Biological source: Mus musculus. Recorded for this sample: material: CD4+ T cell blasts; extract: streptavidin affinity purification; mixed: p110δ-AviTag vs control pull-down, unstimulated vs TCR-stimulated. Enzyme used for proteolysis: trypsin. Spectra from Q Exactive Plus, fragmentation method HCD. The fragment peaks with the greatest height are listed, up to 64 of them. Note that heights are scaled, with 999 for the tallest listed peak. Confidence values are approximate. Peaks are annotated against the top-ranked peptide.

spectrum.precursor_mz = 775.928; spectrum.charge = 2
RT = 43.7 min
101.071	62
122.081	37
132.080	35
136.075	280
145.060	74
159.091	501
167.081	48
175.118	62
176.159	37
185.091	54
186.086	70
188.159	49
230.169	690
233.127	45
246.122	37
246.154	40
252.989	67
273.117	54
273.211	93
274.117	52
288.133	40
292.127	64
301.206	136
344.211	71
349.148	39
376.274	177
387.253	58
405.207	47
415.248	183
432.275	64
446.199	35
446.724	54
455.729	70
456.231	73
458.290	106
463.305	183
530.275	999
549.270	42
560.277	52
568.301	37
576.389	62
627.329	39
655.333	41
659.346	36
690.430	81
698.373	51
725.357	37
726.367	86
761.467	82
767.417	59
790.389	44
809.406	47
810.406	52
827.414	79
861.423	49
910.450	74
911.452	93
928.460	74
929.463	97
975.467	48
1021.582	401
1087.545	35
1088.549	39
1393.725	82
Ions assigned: y(1) +K(tmt) = 376.274 | y(2) +S = 463.305 | y(3) +L = 576.389 | y(4) +N = 690.430 | y(5) +A = 761.467 | y(7) +PY = 1021.582 | b(1) +(tmt)-A = 301.206 | b(2) +N = 415.248 | b(3) +D = 530.275 | b(4) +P = 627.329 | b(5) +Y = 790.389 | b(6) +A = 861.423 | b(7) +N = 975.467 | b(8) +L = 1088.549 | a(1) = 273.211 | a(2) = 387.253 | precursor-NH3++ = 767.417 | int. AN = 186.086 | int. YAN = 349.148 | int. PYAN = 446.199 | immonium Y = 136.075 | tag ion = 230.169
Peptide call: (tmt)-ANDPYANLSK(tmt) (99%)
Modifications: a TMT 6/10/11-plex tag on the N-terminus and a TMT 6/10/11-plex tag on K10
Chemical formula: C63[13C]8H113N15[15N]2O21
Cleavages seen: 9 of 9
Protein: ATP-binding cassette sub-family F member 1 (Abcf1, Q6P542)
Protein positions: 238-247
Measured neutral mass: 1549.841 Da
Order not shown by the fragments: none